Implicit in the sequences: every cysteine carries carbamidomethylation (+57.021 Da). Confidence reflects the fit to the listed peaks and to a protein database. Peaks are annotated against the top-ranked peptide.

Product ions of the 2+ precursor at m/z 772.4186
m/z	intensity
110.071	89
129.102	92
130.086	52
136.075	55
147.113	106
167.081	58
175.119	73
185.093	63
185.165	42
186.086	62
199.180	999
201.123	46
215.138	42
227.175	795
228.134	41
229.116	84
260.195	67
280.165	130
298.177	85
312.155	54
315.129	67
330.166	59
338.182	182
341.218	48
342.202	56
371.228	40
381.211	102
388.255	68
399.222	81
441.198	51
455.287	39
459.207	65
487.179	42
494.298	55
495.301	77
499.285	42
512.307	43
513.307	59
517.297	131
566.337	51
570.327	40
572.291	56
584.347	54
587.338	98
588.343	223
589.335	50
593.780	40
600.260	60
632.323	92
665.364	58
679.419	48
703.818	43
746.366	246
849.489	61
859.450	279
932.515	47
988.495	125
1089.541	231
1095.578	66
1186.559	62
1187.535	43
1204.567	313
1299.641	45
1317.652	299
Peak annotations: y1 +K (147.113), y2 +L (260.195), y3 +Q (388.255), y4 +E (517.297), y5 +D (632.323), y6 +N (746.366), y7 +L (859.450), y8 +E (988.495), y9 +T (1089.541), y10 +D (1204.567), y11 +L (1317.652), b2 +IL (227.175), b4 +LD (455.287), y1-H2O (129.102), y1-NH3 (130.086), y3-NH3 (371.228), y4-H2O (499.285), y10-H2O (1186.559), y10-NH3 (1187.535), y10-H2O++ (593.780), y11-H2O (1299.641), a2 (199.180), int LD-CO (201.123), int LN (228.134), int LD (229.116), int LDT-H2O (312.155), int LDT (330.166), int LLD (342.202), int LDTE (459.207), int NDEQ (487.179)
Hits:
1) ILLDTELNDEQLK | 0.99
Modified residues: none
Theoretical neutral mass: 1542.8141 Da
Error: +5.5 ppm
Matched intensity: 66%
Backbone bonds with an ion: 11 of 12
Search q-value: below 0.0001
Measured neutral mass: 1542.823 Da

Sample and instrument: Cleavage enzyme: trypsin. Instrument: Q Exactive, HCD.